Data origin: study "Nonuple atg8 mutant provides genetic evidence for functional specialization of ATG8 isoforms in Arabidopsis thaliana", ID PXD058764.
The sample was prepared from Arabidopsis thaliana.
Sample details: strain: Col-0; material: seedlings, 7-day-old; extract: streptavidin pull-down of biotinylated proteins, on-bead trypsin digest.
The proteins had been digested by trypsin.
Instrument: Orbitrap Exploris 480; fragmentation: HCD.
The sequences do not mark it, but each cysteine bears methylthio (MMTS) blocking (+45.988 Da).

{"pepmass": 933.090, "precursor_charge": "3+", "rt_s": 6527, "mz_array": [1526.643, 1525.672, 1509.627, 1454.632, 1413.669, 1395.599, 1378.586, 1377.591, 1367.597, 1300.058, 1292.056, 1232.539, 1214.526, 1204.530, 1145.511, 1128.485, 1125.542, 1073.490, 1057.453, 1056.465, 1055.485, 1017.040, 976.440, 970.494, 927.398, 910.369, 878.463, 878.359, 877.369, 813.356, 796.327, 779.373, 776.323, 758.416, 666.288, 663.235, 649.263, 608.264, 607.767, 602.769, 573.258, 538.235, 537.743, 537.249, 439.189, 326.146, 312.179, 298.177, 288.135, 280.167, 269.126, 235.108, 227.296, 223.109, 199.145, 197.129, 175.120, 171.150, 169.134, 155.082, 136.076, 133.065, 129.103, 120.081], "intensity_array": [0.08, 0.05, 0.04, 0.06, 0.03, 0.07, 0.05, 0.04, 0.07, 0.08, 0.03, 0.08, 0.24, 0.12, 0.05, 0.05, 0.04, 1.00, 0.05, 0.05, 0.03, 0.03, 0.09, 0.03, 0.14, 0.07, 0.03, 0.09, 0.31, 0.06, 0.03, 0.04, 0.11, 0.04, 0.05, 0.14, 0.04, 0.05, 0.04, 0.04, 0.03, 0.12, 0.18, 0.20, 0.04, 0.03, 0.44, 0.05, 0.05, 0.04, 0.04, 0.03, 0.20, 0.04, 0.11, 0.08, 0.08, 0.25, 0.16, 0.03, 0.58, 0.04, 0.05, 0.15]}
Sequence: VVPGNGPDQFNFASYMPVTLSCDHR
Confidence: 99%
Calculated mass: 2796.2458 Da | Intensity explained: 70% | Bond coverage: 13 of 24 | Organism: Arabidopsis thaliana
Peaks accounted for: 1073.490: y9 | 136.076: immonium Y | 312.179: y2 | 877.369: y7 | 171.150: a2 | 1214.526: y21-NH3²⁺ | 537.249: y9²⁺ | 169.134: int VP-CO | 120.081: immonium F | 663.235: y5 | 1204.530: y10 | 776.323: y6 | 199.145: b2 | 976.440: y8 | 175.120: y1 | 197.129: int VP | 1300.058: y23²⁺ | 1367.597: y11 | 1454.632: y12 | 298.177: int PVT | 1128.485: y19-H2O²⁺ | 1056.465: y9-NH3 | 1525.672: y13 | 280.167: int PVT-H2O | 602.769: y10²⁺ | 1125.542: b11 | 269.126: int PGN | 439.189: y7²⁺ | 1055.485: y9-H2O | 155.082: int PG | 326.146: int PGNG